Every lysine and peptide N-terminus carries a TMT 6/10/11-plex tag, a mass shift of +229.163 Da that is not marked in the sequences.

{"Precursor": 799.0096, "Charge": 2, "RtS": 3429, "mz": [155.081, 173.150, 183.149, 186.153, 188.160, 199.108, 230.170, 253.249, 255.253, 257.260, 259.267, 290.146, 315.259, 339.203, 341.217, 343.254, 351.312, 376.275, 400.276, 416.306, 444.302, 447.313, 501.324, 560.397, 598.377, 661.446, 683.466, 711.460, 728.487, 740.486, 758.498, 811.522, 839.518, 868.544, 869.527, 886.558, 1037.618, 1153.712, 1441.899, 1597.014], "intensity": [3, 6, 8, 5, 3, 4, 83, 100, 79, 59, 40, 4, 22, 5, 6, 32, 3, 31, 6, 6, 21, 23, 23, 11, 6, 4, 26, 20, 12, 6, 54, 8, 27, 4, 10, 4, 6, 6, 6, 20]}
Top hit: LTGPIQPTIAK, probability 99%
Modified residues: only the fixed ones; Calculated mass: 1596.0016 Da; Mass error: +1.9 ppm; Matched intensity: 57%; Backbone bonds with an ion: 10 of 10; From protein: Leucine-rich repeat-containing N-terminal plant-type domain-containing protein (KIW84_032388, A0A9D5AYM3); Species: Pisum sativum; Precursor neutral mass: 1596.005 Da; Stretches of unproven order: none
Fragment ions: 230.17 is intact tag, 315.26 is a1, 339.20 is internal PIQ, 343.25 is b1, 376.28 is y1, 416.31 is a2, 444.30 is b2, 447.31 is y2, 501.32 is b3, 560.40 is y3, 598.38 is b4, 661.45 is y4, 683.47 is a5, 711.46 is b5, 740.49 is y5-H2O, 758.50 is y5, 811.52 is a6, 839.52 is b6, 868.54 is y6-H2O, 869.53 is y6-NH3, 886.56 is y6, 1037.62 is b8, 1153.71 is y9, 1597.01 is p

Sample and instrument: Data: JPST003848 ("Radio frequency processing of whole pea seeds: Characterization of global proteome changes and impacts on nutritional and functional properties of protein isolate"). The sample is from Lathyrus oleraceus subsp. oleraceus. Sample details: material: seed protein isolate. The sample was digested using trypsin. Spectra were acquired on Q Exactive.